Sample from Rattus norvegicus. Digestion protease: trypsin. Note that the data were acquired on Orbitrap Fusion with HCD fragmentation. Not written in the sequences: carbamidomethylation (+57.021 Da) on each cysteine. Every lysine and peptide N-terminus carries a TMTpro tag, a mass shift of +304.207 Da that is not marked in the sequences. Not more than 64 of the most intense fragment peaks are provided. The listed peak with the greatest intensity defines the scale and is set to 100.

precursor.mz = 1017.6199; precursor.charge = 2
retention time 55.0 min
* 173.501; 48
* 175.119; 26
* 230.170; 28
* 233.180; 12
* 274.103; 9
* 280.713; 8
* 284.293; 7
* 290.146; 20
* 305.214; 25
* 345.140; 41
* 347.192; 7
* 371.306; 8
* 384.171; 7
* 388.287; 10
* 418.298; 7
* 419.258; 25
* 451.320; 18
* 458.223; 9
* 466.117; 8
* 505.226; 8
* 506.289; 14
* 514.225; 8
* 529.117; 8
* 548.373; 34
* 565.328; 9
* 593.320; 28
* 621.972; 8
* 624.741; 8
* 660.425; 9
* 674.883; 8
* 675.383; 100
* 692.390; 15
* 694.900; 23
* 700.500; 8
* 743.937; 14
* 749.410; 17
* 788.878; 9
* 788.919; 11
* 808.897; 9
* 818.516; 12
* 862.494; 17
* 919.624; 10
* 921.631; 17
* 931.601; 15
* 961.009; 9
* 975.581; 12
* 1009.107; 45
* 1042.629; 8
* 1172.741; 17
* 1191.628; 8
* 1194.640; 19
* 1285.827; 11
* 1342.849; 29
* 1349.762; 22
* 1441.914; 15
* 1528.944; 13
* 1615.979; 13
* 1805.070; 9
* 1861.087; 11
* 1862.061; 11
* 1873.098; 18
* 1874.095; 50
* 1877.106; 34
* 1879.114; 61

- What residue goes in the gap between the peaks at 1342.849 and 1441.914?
  The spacing comes out at 99.065. That corresponds to valine (V), residue mass 99.068.

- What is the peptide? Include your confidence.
  NSSVGLIQLNRPK
Est. probability: 0.99
Close rivals: none

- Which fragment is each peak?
  y1+ 451.320
y2+ 548.373
y4+ 818.516
y5+ 931.601
y7+ 1172.741
y8+ 1285.827
y9+ 1342.849
y10+ 1441.914
y11+ 1528.944
y12+ 1615.979
b1+ 419.258
b2+ 506.289
b3+ 593.320
b4+ 692.390
b5+ 749.410
b6+ 862.494
b7+ 975.581
b11++ 743.937
y6-NH3+ 1042.629
a3+ 565.328
precursor-NH3++ 1009.107
whole tag 305.214

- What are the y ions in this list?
  y1, y2, y4, y5, y7, y8, y9, y10, y11 and y12.

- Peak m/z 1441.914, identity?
  Ion y10+ is the peak at m/z 1441.914: the last 10 residues (VGLIQLNRPK), charge 1+.